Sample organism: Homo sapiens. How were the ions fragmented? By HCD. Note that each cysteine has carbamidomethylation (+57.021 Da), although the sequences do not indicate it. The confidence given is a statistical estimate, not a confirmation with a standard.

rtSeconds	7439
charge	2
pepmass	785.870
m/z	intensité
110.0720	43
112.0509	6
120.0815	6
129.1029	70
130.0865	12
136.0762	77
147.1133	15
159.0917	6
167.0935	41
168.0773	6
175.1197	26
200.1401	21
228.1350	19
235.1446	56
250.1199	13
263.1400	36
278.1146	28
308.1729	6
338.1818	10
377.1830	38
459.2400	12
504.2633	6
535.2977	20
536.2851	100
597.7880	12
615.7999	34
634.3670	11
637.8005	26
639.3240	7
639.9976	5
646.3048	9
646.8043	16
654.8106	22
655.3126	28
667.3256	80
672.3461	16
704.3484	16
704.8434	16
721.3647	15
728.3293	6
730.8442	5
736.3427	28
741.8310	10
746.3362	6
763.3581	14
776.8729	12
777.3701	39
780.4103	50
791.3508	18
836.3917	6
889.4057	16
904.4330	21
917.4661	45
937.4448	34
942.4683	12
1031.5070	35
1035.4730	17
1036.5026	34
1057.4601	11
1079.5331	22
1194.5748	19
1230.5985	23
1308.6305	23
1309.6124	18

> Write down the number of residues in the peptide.
Length: 12 residues.

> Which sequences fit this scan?
VYNYNHLMPTRY (0.90)

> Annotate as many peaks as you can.
ion	m/z
y_2	338.1818
y_4	536.2851
y_5	667.3256
y_6	780.4103
y_7	917.4661
y_7²⁺	459.2400
y_8	1031.5070
y_9	1194.5748
y_9²⁺	597.7880
y_10	1308.6305
y_10²⁺	654.8106
y_11²⁺	736.3427
b_2	263.1400
b_3	377.1830
b_6	791.3508
b_7	904.4330
b_8	1035.4730
y_10-NH3²⁺	646.3048
a_2	235.1446
a_6	763.3581
precursor-H2O²⁺	776.8729
precursor-NH3²⁺	777.3701
internal YN-CO	250.1199
internal YN	278.1146
Imm-H	110.0720
Imm-Y	136.0762
y_10²⁺ M+1	655.3126

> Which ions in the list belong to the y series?
y2, y4, y5, y6, y7, y8, y9, y10 and y11.